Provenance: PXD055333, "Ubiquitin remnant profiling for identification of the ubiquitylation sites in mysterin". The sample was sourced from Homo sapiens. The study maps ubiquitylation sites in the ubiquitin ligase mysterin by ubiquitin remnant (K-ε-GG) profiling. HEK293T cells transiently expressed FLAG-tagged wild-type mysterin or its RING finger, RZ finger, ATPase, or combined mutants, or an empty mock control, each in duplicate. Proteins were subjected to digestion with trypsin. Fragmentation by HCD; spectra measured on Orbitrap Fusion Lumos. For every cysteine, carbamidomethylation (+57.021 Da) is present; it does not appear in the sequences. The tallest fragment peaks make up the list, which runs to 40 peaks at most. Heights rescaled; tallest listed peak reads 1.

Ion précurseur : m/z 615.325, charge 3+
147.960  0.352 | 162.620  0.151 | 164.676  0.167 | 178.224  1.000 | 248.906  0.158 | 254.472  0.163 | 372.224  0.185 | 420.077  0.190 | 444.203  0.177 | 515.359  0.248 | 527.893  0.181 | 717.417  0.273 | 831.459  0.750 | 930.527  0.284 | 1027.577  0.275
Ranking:
1. NPEK(+114.04)SFPVNSDVGVLK [fairly high]
PTMs: a diglycine remnant of ubiquitin on K4
Calculated monoisotopic mass: 1842.9476 Da
Bond coverage: 5 of 15
Precursor neutral mass: 1842.953 Da
Marked peaks:
515.359,y5
717.417,y7
831.459,y8
930.527,y9
1027.577,y10